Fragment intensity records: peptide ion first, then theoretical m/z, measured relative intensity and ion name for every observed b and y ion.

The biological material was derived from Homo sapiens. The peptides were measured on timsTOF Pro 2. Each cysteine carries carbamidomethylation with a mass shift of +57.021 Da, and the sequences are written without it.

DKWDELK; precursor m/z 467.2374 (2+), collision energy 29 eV
mz=244.129 | rel=164 | ann=b2;
mz=260.197 | rel=999 | ann=y2;
mz=389.239 | rel=482 | ann=y3;
mz=430.208 | rel=488 | ann=b3;
mz=504.266 | rel=627 | ann=y4;
mz=545.235 | rel=662 | ann=b4;
mz=674.278 | rel=297 | ann=b5;
mz=690.346 | rel=930 | ann=y5;
mz=787.362 | rel=128 | ann=b6;
mz=818.441 | rel=65 | ann=y6

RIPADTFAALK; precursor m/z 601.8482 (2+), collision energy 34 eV
mz=260.197 | rel=279 | ann=y2;
mz=331.234 | rel=110 | ann=y3;
mz=402.271 | rel=240 | ann=y4;
mz=438.282 | rel=223 | ann=b4;
mz=549.340 | rel=125 | ann=y5;
mz=553.309 | rel=528 | ann=b5;
mz=650.387 | rel=275 | ann=y6;
mz=654.357 | rel=930 | ann=b6;
mz=765.414 | rel=94 | ann=y7;
mz=801.425 | rel=553 | ann=b7;
mz=836.451 | rel=152 | ann=y8;
mz=872.462 | rel=619 | ann=b8;
mz=933.504 | rel=148 | ann=y9;
mz=943.500 | rel=999 | ann=b9;
mz=1046.588 | rel=38 | ann=y10;
mz=1056.584 | rel=275 | ann=b10

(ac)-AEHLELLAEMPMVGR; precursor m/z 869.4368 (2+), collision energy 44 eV
mz=380.156 | rel=421 | ann=b3;
mz=493.241 | rel=555 | ann=b4;
mz=559.302 | rel=315 | ann=y5;
mz=622.283 | rel=999 | ann=b5;
mz=690.343 | rel=452 | ann=y6;
mz=735.367 | rel=157 | ann=b6;
mz=819.385 | rel=334 | ann=y7;
mz=848.451 | rel=688 | ann=b7;
mz=890.422 | rel=460 | ann=y8;
mz=919.488 | rel=138 | ann=b8;
mz=1003.506 | rel=409 | ann=y9;
mz=1048.531 | rel=287 | ann=b9;
mz=1116.590 | rel=208 | ann=y10;
mz=1179.571 | rel=248 | ann=b10;
mz=1245.633 | rel=319 | ann=y11;
mz=1358.717 | rel=205 | ann=y12

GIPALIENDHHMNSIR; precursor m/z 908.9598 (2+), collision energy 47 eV
mz=339.203 | rel=784 | ann=b4;
mz=452.287 | rel=860 | ann=b5;
mz=489.278 | rel=763 | ann=y4;
mz=565.371 | rel=999 | ann=b6;
mz=620.318 | rel=541 | ann=y5;
mz=757.377 | rel=728 | ann=y6;
mz=894.436 | rel=493 | ann=y7;
mz=1009.463 | rel=250 | ann=y8;
mz=1123.506 | rel=562 | ann=y9;
mz=1365.633 | rel=493 | ann=y11